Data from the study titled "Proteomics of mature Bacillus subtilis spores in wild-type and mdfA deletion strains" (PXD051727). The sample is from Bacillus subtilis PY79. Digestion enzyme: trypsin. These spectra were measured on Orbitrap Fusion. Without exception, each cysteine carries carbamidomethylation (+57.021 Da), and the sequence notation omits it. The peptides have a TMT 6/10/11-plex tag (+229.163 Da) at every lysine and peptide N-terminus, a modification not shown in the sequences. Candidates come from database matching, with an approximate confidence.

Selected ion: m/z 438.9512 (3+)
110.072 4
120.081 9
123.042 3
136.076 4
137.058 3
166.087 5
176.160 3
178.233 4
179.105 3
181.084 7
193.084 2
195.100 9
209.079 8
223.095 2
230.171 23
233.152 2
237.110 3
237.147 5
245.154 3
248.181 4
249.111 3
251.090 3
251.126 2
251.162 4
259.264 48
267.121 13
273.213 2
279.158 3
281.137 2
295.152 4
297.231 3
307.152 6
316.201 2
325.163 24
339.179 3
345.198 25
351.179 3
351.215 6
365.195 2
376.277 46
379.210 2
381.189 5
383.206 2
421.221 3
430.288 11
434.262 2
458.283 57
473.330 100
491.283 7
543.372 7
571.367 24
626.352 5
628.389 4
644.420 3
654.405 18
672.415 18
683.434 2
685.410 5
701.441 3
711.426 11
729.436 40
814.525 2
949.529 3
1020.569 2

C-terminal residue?
Lysine (K).

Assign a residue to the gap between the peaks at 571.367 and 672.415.
The separation is 101.048, consistent with threonine (T) at residue mass 101.048.

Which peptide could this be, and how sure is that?
DLLTGLPK (almost certain)

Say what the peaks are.
376.277 (y1 +K) | 473.330 (y2 +P) | 345.198 (b1 +D) | 458.283 (b2 +L) | 571.367 (b3 +L) | 672.415 (b4 +T) | 729.436 (b5 +G) | 654.405 (b4-H2O) | 711.426 (b5-H2O) | 430.288 (a2) | 543.372 (a3) | 644.420 (a4) | 701.441 (a5) | 230.171 (intact tag)

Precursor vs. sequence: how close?
Calc. m/z 438.9514, error -0.5 ppm.

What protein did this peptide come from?
Cell shape-determining protein MreB (mreB, Q01465), residues 233 to 240.